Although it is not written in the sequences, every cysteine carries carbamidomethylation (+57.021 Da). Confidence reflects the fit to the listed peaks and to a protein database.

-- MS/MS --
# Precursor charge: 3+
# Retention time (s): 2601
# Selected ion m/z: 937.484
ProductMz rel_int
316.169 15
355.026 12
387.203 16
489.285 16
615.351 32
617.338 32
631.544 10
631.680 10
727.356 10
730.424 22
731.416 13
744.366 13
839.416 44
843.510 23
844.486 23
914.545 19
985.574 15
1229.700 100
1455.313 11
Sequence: VELDGPEVPIMDGSAAPFAALIQSAGVR
Conf.: 90%
Mods: none; Calculated monoisotopic mass: 2809.4320 Da; Intensity explained: 73%; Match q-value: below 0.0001; Species: Myxococcus xanthus; Stretches of unproven order: V1-V8, P9-A16, P17-F18, S24-R28
Fragment ions: 387.203: int. AAPF, 489.285: y5, 615.351: y12 2+, 617.338: y6, 730.424: y7, 839.416: b8, 843.510: y8, 914.545: y9, 985.574: y10, 1229.700: y12

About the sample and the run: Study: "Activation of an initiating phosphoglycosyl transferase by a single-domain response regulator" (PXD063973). This one is from Myxococcus xanthus DK 1622. Recorded for this sample: strain: DK1622 background; material: cells. Proteins were subjected to digestion with trypsin. These are HCD spectra acquired on Orbitrap Exploris 480.